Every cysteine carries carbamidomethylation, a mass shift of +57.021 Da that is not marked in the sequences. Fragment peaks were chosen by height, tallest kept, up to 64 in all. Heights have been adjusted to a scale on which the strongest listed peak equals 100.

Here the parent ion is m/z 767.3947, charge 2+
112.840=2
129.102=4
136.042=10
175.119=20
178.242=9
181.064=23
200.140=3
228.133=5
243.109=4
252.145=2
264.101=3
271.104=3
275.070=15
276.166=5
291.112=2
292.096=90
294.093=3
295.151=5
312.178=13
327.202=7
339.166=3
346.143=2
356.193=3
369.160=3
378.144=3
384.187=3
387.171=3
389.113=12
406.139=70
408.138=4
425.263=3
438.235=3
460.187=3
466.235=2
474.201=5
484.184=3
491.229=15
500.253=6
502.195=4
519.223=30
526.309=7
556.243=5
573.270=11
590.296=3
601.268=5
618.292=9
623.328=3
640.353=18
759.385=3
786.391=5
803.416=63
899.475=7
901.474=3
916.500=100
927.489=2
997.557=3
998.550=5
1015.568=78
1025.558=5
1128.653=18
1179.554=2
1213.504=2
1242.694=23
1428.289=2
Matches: {"M(+31.99)QNLVIYNTLHR": "very likely, 85%", "another sequence or form": "long shot, 15%"}
PTMs: dioxidation on M1 | Chemical formula: C66H108N20O20S | Monoisotopic mass: 1532.7769 Da | Intensity explained: 84% | Backbone bonds with an ion: 10 of 11 | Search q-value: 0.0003 | From protein: Cysteine--tRNA ligase (cysS, A0A2D3LIE1) | Organism: Prevotella intermedia | Order not fixed by the main ion series: M1-Q2
Labelled peaks: y(1) at 175.12, y(2) at 312.18, y(3) at 425.26, y(4) at 526.31, y(5) at 640.35, y(6) at 803.42, y(7) at 916.50, y(8) at 1015.57, y(9) at 1128.65, y(10) at 1242.69, b(2) at 292.10, b(3) at 406.14, b(4) at 519.22, b(5) at 618.29, y(2)-17 at 295.15, y(5)-17 at 623.33, y(6)-17 at 786.39, y(7)-17 at 899.48, y(8)-18 at 997.56, y(8)-17 at 998.55, b(2)-17 at 275.07, b(3)-17 at 389.11, b(4)-17 at 502.20, b(5)-17 at 601.27, a(1) at 136.04, a(2) at 264.10, a(3) at 378.14, a(4) at 491.23, a(5) at 590.30, NL-28 internal at 200.14, NL internal at 228.13, QN internal at 243.11, NLV internal at 327.20, QNL internal at 356.19

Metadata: The sample analysed here came from Prevotella intermedia ATCC 25611 = DSM 20706. Peptides were generated by digestion with trypsin. Which instrument and fragmentation? Orbitrap Fusion Lumos and HCD.